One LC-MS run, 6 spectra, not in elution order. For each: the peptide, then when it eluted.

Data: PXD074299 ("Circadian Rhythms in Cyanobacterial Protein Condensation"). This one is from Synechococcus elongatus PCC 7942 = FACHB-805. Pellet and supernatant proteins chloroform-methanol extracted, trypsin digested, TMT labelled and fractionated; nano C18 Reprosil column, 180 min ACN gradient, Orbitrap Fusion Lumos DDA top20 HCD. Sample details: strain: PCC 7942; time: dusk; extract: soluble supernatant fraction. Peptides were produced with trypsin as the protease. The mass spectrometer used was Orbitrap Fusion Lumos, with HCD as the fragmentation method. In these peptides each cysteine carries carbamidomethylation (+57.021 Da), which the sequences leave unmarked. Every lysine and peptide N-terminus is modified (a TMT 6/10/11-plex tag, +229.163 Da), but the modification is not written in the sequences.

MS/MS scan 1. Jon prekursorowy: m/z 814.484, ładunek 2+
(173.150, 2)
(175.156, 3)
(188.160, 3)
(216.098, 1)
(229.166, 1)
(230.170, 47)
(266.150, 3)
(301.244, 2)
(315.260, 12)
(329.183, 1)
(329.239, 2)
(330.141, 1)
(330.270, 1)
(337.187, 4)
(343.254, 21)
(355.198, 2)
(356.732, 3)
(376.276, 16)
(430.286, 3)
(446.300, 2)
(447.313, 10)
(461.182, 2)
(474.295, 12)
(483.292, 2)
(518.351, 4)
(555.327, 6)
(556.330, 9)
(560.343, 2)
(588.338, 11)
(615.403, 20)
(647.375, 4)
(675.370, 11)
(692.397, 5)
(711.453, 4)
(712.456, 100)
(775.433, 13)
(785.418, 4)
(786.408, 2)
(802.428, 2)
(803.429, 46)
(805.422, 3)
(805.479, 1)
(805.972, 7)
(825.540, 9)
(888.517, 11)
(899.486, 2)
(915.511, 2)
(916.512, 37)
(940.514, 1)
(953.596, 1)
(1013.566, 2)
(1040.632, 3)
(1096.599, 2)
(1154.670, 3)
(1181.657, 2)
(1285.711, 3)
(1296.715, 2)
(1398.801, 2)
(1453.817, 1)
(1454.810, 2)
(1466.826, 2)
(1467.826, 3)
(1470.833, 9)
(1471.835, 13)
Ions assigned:
216.098 int. SQ
230.170 intact tag
266.150 int. PPA
315.260 a1
329.183 int. SQL
330.141 int. NSQ
337.187 int. PPAA
343.254 b1
356.732 y5 2+
376.276 y1
430.286 y2-NH3
446.300 a2
447.313 y2
461.182 int. MNSQ
474.295 b2
518.351 y3
560.343 a3
588.338 b3
615.403 y4
647.375 a4
675.370 b4
712.456 y5
775.433 a5
785.418 b5-H2O
786.408 b5-NH3
803.429 b5
805.479 p-H2O 2+
805.972 p-NH3 2+
825.540 y6
888.517 a6
899.486 b6-NH3
916.512 b6
953.596 y7
1013.566 b7
1040.632 y8
1154.670 y9
1181.657 b9
1285.711 y10
Possible peptides: {"LMNSQLPPAAK": "99%"}
Eluted at 67.2 min

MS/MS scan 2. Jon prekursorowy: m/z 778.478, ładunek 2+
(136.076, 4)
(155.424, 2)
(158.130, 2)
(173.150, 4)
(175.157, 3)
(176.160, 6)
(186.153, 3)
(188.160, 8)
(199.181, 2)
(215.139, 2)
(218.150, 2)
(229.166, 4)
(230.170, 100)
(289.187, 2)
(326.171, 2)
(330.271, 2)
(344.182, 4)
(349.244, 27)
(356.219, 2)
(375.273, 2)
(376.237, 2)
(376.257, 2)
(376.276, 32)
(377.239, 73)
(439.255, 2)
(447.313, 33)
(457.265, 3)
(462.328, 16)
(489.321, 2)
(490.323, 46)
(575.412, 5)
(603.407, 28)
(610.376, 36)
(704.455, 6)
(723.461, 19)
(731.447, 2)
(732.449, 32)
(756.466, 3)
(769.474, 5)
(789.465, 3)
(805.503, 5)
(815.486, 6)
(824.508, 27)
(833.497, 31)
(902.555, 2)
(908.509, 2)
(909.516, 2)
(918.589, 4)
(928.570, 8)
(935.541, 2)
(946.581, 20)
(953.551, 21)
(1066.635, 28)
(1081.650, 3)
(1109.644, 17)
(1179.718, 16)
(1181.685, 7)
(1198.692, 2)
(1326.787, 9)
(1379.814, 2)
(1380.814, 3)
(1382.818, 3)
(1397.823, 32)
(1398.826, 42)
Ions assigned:
136.076 Y immonium
215.139 int. TL
230.170 intact tag
326.171 int. LET-H2O
344.182 int. LET
349.244 a1
356.219 int. ILE
376.276 y1
377.239 b1
447.313 y2
457.265 int. ILET
462.328 a2
490.323 b2
575.412 a3
603.407 b3
610.376 y3
704.455 a4
723.461 y4
732.449 b4
769.474 p-H2O 2+
805.503 a5
815.486 b5-H2O
824.508 y5
833.497 b5
918.589 a6
928.570 b6-H2O
935.541 y6-H2O
946.581 b6
953.551 y6
1066.635 y7
1081.650 a7
1109.644 b7
1179.718 y8
Possible peptides: {"FILETLYAK": "99%"}
Eluted at 91.2 min

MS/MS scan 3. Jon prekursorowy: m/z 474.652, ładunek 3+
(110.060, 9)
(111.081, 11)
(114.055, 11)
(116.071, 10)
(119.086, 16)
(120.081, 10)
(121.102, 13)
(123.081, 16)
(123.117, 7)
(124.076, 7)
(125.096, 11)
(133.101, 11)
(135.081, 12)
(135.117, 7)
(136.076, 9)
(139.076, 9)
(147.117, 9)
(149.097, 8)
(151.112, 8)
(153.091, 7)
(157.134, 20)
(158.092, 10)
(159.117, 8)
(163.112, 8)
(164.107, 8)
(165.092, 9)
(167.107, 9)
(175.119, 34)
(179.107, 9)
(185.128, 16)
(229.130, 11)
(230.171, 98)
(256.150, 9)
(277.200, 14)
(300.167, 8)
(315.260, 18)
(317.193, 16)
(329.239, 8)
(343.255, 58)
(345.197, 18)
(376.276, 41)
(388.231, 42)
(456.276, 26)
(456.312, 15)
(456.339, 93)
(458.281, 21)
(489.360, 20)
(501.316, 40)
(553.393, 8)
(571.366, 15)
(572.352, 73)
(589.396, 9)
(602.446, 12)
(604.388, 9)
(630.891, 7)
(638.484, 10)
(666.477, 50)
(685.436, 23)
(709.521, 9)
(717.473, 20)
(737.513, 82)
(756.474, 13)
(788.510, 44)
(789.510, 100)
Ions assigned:
157.134 int. LA-CO
158.092 y1-NH3
175.119 y1
185.128 int. LA
229.130 y2-NH3
230.171 intact tag
300.167 y3-NH3
315.260 a1
317.193 y3
343.255 b1
388.231 y4
456.339 b2
501.316 y5
553.393 b3
572.352 y6
638.484 a4
666.477 b4
685.436 y7
709.521 a5
737.513 b5
756.474 y8
Possible peptides: {"ILPLAIALAAAR": "99%"}
Eluted at 99.5 min

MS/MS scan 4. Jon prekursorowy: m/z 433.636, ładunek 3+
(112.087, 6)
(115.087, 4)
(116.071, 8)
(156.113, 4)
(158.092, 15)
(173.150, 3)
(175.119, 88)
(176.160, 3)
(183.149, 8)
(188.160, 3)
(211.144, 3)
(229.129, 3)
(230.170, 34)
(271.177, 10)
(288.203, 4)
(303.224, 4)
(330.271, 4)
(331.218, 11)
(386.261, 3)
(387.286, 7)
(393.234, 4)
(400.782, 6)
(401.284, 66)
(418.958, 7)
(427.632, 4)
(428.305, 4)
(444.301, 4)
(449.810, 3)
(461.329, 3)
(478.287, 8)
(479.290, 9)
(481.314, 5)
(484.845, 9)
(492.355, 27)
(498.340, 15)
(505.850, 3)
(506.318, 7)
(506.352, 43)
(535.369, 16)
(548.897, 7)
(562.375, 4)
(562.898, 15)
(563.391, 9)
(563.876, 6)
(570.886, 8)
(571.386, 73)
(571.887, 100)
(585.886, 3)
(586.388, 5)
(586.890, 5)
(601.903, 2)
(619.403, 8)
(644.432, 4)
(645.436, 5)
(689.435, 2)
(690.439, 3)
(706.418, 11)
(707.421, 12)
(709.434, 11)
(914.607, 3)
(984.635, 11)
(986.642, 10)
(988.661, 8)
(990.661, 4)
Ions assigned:
112.087 R-NH3 immonium
158.092 y1-NH3
175.119 y1
230.170 intact tag
271.177 y2-NH3
288.203 y2
303.224 a1
331.218 b1
401.284 y3
427.632 p-H2O 3+
428.305 y5 2+
444.301 b2
449.810 b4 2+
481.314 y4-NH3
484.845 y6 2+
498.340 y4
506.352 b5 2+
562.898 b6 2+
563.391 b6 2+ iso1
Possible peptides: {"TLKPILR": "99%"}
Eluted at 64.1 min

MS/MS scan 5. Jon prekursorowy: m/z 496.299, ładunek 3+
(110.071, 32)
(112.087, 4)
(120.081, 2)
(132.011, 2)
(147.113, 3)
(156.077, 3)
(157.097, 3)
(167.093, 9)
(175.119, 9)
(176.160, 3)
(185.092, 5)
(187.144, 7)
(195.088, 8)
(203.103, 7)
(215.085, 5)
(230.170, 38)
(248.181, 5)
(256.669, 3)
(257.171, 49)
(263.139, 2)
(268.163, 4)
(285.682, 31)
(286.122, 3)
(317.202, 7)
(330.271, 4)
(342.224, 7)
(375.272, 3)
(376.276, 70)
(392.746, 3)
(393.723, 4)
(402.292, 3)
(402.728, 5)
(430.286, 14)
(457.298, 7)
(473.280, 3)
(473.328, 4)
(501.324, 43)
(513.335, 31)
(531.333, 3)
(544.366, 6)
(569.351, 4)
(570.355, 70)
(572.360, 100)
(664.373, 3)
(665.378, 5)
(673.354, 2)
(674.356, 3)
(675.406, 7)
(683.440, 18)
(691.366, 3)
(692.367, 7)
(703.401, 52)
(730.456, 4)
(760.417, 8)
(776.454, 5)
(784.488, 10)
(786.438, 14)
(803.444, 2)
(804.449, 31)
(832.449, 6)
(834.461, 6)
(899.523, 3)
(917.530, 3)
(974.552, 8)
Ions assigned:
110.071 H immonium
167.093 int. GH-CO
195.088 int. GH
230.170 intact tag
257.171 y2 2+
285.682 y3 2+
317.202 b1
342.224 y4 2+
376.276 y1
392.746 y5 2+
402.292 a2
430.286 b2
473.328 a3
501.324 b3
513.335 y2
544.366 a4
570.355 y3
572.360 b4
675.406 a5
683.440 y4
703.401 b5
776.454 a6
784.488 y5
786.438 b6-H2O
804.449 b6
899.523 b7-H2O
917.530 b7
974.552 b8
Possible peptides: {"SLAAMTLGHK": "99%"}
Eluted at 67.3 min

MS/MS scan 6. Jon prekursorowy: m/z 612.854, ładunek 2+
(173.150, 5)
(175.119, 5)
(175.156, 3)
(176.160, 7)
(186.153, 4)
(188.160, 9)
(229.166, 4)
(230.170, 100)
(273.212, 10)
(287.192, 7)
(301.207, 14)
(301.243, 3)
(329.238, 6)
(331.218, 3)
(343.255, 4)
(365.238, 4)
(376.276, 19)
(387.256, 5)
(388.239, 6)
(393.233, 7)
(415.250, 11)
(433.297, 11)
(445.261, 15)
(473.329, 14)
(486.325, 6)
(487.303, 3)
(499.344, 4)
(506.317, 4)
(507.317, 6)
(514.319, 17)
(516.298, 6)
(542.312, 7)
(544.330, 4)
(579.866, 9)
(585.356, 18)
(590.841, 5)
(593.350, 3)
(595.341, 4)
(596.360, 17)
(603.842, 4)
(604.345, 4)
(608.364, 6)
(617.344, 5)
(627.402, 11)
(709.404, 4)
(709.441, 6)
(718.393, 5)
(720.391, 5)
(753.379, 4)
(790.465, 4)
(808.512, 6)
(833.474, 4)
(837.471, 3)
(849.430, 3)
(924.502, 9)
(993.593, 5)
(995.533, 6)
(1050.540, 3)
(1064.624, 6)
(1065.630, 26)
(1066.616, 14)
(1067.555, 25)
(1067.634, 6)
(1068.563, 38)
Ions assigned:
230.170 intact tag
273.212 a1
301.207 b1
376.276 y1
388.239 b2
507.317 y2
516.298 b3
604.345 p-NH3 2+
608.364 y3
617.344 b4
709.404 y4
718.393 b5
837.471 y5
849.430 b6
924.502 y6
Possible peptides: {"ASQTTMK": "99%"}
Eluted at 62.7 min